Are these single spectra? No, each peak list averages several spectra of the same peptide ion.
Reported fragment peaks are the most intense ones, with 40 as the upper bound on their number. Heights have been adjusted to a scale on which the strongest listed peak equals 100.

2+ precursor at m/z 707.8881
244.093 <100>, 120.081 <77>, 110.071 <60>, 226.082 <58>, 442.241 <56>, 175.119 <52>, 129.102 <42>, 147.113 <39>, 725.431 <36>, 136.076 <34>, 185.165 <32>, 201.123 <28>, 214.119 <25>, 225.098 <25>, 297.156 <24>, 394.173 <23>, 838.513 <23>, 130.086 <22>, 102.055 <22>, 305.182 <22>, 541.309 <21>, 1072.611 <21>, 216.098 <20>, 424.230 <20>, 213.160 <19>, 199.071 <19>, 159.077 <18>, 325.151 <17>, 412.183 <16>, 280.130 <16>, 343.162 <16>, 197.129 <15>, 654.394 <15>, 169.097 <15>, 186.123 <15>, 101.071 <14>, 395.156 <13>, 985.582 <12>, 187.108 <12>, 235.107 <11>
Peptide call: ENVSFIALVHSAK 99%
Formula: C64H103N17O19; Calculated monoisotopic mass: 1413.7616 Da; Explained intensity: 81%; Bonds covered: 10 of 12; Source protein: Putative glycosyltransferase WbbK (wbbK, P37751); Protein positions: 33-45
Ion assignments:
* 102.055 = a1
* 110.071 = immonium H
* 120.081 = immonium F
* 129.102 = y1-H2O
* 130.086 = y1-NH3
* 147.113 = y1
* 159.077 = int(SA)
* 169.097 = int(VS-H2O)
* 185.165 = int(LV-CO)
* 186.123 = int(NV-CO)
* 187.108 = int(VS)
* 201.123 = y2-NH3
* 213.160 = int(LV)
* 214.119 = int(NV)
* 216.098 = a2
* 225.098 = int(HS)
* 226.082 = b2-H2O
* 235.107 = int(SF)
* 244.093 = b2
* 305.182 = y3
* 325.151 = b3-H2O
* 343.162 = b3
* 412.183 = b4-H2O
* 424.230 = y4-H2O
* 442.241 = y4
* 541.309 = y5
* 654.394 = y6
* 725.431 = y7
* 838.513 = y8
* 985.582 = y9
* 1072.611 = y10

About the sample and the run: Organism of origin: Escherichia coli. Peptide fragmentation: HCD.